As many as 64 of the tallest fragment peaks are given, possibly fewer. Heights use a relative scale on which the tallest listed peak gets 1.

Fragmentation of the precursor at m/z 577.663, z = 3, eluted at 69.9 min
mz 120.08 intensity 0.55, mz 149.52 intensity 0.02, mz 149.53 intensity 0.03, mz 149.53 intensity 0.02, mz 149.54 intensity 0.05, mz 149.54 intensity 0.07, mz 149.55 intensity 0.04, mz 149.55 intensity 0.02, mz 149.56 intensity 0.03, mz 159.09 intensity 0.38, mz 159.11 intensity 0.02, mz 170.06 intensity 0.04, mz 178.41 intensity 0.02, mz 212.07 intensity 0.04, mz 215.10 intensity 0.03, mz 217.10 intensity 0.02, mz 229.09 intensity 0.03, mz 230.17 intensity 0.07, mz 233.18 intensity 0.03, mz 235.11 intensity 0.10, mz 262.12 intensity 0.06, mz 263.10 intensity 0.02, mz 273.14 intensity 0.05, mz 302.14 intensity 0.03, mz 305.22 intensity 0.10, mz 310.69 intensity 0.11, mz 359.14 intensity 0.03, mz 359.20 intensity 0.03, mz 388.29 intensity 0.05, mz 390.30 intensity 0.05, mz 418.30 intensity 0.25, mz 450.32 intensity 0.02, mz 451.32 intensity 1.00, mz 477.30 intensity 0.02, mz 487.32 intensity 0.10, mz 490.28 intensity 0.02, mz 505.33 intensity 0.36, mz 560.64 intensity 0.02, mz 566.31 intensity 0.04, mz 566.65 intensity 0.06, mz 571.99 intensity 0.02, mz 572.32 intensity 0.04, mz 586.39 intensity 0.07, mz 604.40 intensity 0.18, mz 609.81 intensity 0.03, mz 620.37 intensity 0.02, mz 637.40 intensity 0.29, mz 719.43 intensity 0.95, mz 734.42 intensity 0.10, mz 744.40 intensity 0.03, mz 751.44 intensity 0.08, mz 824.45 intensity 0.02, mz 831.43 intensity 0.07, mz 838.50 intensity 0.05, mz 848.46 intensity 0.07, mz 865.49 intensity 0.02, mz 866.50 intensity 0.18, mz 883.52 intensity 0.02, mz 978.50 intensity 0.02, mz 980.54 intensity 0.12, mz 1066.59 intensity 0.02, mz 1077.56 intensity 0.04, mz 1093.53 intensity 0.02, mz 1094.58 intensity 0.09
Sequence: [+304.2071]-LSVDFNNWK[+304.2071]
Conf.: 0.99
Formula: C68[13C]14H125N15[15N]4O21
Backbone bonds with an ion: 8 of 8
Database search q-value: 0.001
Protein's organism: Homo sapiens
Neutral mass: 1729.967 Da
Specificity: one end was not made by the enzyme
Residues whose order the peaks leave open: none
Annotated peaks:
- 120.08: F immonium
- 159.09: W immonium
- 215.10: internal VD
- 229.09: internal NN
- 235.11: internal DF-CO
- 262.12: internal FN
- 263.10: internal DF
- 302.14: internal SVD
- 305.22: intact tag
- 310.69: y2-NH3(2+)
- 390.30: a1
- 418.30: b1
- 451.32: y1
- 487.32: b2-H2O
- 505.33: b2
- 571.99: prec-NH3(3+)
- 572.32: prec-NH3(3+) isotope
- 586.39: b3-H2O
- 604.40: b3
- 620.37: y2-NH3
- 637.40: y2
- 719.43: b4
- 734.42: y3-NH3
- 751.44: y3
- 838.50: a5
- 848.46: y4-NH3
- 865.49: y4
- 866.50: b5
- 980.54: b6
- 1066.59: a7
- 1077.56: b7-NH3
- 1094.58: b7

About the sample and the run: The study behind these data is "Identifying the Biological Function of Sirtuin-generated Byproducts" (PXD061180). Species of origin: Homo sapiens. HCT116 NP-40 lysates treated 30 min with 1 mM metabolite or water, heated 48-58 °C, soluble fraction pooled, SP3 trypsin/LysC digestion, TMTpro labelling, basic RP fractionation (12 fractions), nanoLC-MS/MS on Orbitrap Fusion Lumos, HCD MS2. Recorded for this sample: strain: HCT116; material: cell lysate; extract: soluble fraction after 48-58 °C heat gradient; multiplexed treatments: water control, O-acetyl-ADP-ribose, ADP-ribose, nicotinamide, NAD, AMP (1 mM each). Protease: trypsin. MS instrument: Orbitrap Fusion Lumos | fragmentation: HCD.